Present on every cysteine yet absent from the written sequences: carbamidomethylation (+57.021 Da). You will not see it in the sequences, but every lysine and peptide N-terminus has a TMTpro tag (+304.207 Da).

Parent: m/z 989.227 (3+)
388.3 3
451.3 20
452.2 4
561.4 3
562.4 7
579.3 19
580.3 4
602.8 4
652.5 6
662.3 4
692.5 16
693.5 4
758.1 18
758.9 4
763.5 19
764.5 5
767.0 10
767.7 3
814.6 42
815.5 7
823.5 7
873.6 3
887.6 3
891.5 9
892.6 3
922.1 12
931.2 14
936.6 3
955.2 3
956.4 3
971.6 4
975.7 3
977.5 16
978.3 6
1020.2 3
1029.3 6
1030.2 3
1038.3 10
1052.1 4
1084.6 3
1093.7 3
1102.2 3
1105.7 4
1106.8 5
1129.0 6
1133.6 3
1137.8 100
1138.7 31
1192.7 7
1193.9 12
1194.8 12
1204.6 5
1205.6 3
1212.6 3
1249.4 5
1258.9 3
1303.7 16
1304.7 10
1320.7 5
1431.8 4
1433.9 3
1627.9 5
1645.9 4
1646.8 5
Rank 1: EEVAGTLEAVQTIQSITQALQK (confidence 0.99)
Explained intensity: 71%; Bonds covered: 14 of 21; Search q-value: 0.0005; Protein's organism: Homo sapiens; Precursor neutral mass: 2964.659 Da; Order not shown by the fragments: E1-V3, A4-E8, I16-T17
What each peak is:
y1 451.3
y1 13C 452.2
y2-H2O 561.4
y2-NH3 562.4
y2 579.3
y2 13C 580.3
b3 662.3
y3 692.5
y3 13C 693.5
b12-H2O²⁺ 758.1
y4 763.5
y4 13C 764.5
b12²⁺ 767.0
b13-H2O²⁺ 814.6
b14²⁺ 887.6
y5 891.5
y5 13C 892.6
b15-H2O²⁺ 922.1
b15²⁺ 931.2
y16²⁺ or b17²⁺ 1038.3
b18²⁺ 1102.2
y7 1105.7
b8 1133.6
b19²⁺ 1137.8
y8 1192.7
b20²⁺ or y20-NH3²⁺ 1193.9
b9 1204.6
b9 13C 1205.6
b10 1303.7
b10 13C 1304.7
y9 1320.7
b11 1431.8
y10 1433.9
b13-H2O 1627.9
b13 1645.9
b13 13C 1646.8

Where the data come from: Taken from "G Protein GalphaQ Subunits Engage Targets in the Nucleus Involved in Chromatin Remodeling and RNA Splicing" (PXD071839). Taxon: Homo sapiens. Recorded for this sample: strain: HEK293A; material: cells; extract: streptavidin pulldown of biotinylated proteins; multiplexed conditions: Galphaq(Q209L)-TurboID, Galphaq(wild type)-TurboID, TurboID-CaaX control. The digesting enzyme was trypsin. Mass spectrometer Orbitrap Fusion, fragmentation CID. Fragment masses are of low resolution, good to about 0.5 m/z.